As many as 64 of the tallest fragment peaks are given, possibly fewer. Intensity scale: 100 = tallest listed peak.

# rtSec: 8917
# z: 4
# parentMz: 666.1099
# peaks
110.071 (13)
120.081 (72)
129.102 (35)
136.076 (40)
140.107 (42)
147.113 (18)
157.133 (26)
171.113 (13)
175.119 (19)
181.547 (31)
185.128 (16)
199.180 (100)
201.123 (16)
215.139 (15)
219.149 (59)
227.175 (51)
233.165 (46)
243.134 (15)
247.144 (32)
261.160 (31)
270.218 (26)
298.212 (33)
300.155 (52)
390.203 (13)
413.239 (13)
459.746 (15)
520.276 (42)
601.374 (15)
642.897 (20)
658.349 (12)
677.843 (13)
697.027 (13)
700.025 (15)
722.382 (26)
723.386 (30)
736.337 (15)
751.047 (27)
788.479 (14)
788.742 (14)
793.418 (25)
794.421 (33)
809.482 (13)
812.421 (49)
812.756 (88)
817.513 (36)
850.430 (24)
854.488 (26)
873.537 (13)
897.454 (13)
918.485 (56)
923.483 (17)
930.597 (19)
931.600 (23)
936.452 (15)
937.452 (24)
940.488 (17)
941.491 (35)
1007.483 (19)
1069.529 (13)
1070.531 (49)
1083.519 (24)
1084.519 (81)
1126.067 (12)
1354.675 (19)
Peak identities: y1 +K = 147.113; y4 +PFE = 520.276; y8 = 1007.483; y11 +PHI = 1354.675; y11 2+ = 677.843; y15 2+ = 923.483; y18 2+ +YNQ = 1126.067; y18 3+ = 751.047; y19 3+ +L = 788.742; y20 3+ +A = 812.421; b2 +LL = 227.175; b3 +A = 298.212; y1-H2O = 129.102; a2 = 199.180; a3 = 270.218; Imm-H = 110.071; Imm-F = 120.081; Imm-Y = 136.076; y20 3+ M+1 = 812.756
Peptide: LLALYNQGHIK[Propionyl]PHIDSVWPFEK [very low]
Neutral mass: 2660.410 Da

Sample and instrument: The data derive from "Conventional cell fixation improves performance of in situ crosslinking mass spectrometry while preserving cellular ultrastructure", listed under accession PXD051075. Species listed for the study: Escherichia coli and Homo sapiens. The sample: strain: A549; material: cells; treatment: 4% formaldehyde fixation; dose: 1 mM labeling reagent; time: 30 min labeling; medium: Ham's F-12K with 10% FBS. The peptides result from digestion with trypsin. Which instrument and fragmentation? Orbitrap Eclipse and HCD.